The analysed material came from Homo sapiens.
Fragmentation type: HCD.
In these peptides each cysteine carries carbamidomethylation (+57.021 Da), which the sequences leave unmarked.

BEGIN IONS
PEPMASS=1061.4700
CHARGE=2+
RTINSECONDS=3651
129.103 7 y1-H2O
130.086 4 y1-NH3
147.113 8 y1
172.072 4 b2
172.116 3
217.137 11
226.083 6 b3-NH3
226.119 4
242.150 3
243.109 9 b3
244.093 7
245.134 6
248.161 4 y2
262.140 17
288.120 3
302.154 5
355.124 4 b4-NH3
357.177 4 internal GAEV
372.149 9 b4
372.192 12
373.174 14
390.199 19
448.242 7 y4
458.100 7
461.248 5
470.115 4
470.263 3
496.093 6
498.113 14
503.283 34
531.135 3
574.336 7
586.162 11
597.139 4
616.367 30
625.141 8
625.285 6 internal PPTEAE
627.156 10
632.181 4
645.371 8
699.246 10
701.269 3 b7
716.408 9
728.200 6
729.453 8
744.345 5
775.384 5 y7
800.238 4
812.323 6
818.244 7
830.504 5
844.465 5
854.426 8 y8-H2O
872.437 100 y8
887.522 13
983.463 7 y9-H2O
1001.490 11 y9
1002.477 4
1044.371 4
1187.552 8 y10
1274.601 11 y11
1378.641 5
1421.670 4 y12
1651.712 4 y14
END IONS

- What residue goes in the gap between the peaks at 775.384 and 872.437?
  The residue mass of proline (P) is 97.053, which matches the gap of 97.053.

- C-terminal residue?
  It is lysine (K).

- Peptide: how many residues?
  It contains 19 residues.

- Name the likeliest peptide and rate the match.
  NGAEVDDFSWEPPTEAETK, probability 99%

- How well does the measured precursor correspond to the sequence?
  Theory gives m/z 1061.4660; the error is then +3.8 ppm.

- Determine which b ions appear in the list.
  b2, b3, b4 and b7.

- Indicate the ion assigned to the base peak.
  The ion y8 gives the peak at m/z 872.437; it corresponds to the last 8 residues (PPTEAETK), charge 1+.

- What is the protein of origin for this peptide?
  Protein ZNRD2 (ZNRD2, O60232), residues 4 to 22.